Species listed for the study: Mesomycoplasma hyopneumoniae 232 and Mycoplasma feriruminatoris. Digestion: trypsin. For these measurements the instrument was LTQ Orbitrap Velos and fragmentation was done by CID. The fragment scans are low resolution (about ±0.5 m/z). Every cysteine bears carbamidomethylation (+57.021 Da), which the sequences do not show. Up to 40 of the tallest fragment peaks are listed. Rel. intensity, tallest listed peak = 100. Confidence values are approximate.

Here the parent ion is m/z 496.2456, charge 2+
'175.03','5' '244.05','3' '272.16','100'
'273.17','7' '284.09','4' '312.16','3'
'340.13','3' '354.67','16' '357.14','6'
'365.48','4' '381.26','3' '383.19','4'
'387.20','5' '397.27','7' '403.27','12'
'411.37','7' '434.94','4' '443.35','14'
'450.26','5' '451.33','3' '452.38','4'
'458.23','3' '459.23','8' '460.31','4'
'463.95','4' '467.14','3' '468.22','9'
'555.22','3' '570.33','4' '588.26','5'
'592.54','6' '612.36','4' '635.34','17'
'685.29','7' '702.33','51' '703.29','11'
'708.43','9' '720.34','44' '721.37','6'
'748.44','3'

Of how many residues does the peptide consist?
8 residues in total.

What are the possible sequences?
QDIFTDPR
Posterior probability: 98%

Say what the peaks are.
175.03 -> y1, 244.05 -> b2, 272.16 -> y2, 340.13 -> b3-NH3, 357.14 -> b3, 387.20 -> y3, 588.26 -> b5-NH3, 635.34 -> y5, 702.33 -> b6-H2O, 720.34 -> b6, 721.37 -> b6 isotope, 748.44 -> y6

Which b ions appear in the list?
b2, b3 and b6.

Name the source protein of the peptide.
ABC transporter ATP-binding protein (FEF30_03095, A0ABD4SWB8, Mesomycoplasma hyopneumoniae), residues 247 to 254 (not unique: other genes encoding it, 1).

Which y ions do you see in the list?
y1, y2, y3, y5 and y6.

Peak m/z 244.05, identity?
m/z 244.05, ion b2, the first 2 residues (QD), charge 1+.